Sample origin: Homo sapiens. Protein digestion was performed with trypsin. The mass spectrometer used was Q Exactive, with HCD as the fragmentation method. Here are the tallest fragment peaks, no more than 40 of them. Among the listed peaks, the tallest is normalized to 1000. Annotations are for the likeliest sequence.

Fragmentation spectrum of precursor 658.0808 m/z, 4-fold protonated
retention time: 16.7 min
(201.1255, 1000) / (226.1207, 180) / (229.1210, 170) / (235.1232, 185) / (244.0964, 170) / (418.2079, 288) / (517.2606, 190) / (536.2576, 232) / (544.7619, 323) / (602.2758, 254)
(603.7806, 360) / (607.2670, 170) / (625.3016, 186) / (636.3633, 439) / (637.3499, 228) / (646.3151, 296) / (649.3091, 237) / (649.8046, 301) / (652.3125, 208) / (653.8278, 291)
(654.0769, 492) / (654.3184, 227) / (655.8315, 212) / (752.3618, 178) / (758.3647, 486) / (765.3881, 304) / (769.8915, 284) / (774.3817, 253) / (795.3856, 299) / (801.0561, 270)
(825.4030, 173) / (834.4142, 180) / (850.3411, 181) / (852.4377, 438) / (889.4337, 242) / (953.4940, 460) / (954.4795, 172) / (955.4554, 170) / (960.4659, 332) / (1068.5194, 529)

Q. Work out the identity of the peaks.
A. y6 636.3633, y8 +SE 852.4377, y9 +T 953.4940, y10 +D 1068.5194, y12(2+) +NK 655.8315, y14(2+) +DI 769.8915, y17(2+) +DQQ 955.4554, y20(3+) +PHE 758.3647, y21(3+) +K 801.0561, b2 +DL 229.1210, b7(2+) 418.2079, b10(2+) +QQD 603.7806, b15(2+) 889.4337, b21(3+) 795.3856, y15-NH3(2+) 825.4030, a2 201.1255, precursor-NH3(4+) 653.8278, internal PH 235.1232, internal DQ 244.0964, precursor-NH3(4+) isotope 654.0769

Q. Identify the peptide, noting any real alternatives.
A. DLKPHEDQQDINKDTSESTTTVK
Estimated probability: 0.99

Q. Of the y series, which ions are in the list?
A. y6, y8, y9, y10, y12, y14, y17, y20 and y21.

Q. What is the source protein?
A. Isoform 9 of Erbin (ERBIN, Q96RT1-9), residues 517 to 539.